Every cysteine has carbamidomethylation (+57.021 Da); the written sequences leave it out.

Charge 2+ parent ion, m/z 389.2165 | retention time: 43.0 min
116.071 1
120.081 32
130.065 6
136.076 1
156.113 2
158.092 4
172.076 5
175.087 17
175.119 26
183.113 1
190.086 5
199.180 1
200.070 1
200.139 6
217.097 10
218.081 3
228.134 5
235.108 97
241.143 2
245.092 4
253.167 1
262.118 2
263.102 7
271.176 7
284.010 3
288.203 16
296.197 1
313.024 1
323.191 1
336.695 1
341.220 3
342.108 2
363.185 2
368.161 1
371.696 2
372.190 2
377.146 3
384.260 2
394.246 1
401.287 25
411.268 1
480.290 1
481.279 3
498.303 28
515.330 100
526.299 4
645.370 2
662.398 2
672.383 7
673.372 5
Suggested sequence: DFNLLR - 40%; alternatively DFNIIR - 40%; alternatively DFNLIR - 15%
The I/L forms fit the peaks equally well.
Neutral mass: 776.418 Da
Labelled peaks under the best match:
116.071 1 ?
120.081 32 Imm-F
130.065 6 ?
136.076 1 ?
156.113 2 ?
158.092 4 y1-NH3+
172.076 5 ?
175.087 17 ?
175.119 26 y1+
183.113 1 ?
190.086 5 ?
199.180 1 ?
200.070 1 ?
200.139 6 int. NL-CO
217.097 10 ?
218.081 3 ?
228.134 5 int. NL
235.108 97 a2+
241.143 2 ?
245.092 4 b2-H2O+
253.167 1 ?
262.118 2 int. FN
263.102 7 b2+
271.176 7 y2-NH3+
284.010 3 ?
288.203 16 y2+
296.197 1 ?
313.024 1 ?
323.191 1 y5-NH3++
336.695 1 ?
341.220 3 int. NLL
342.108 2 ?
363.185 2 ?
368.161 1 ?
371.696 2 ?
372.190 2 ?
377.146 3 b3+
384.260 2 y3-NH3+
394.246 1 ?
401.287 25 y3+
411.268 1 ?
480.290 1 ?
481.279 3 ?
498.303 28 y4-NH3+
515.330 100 y4+
526.299 4 ?
645.370 2 y5-NH3+
662.398 2 y5+
672.383 7 ?
673.372 5 ?

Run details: The biological source of the sample is Homo sapiens. The protease used was trypsin. Peptide fragmentation: HCD.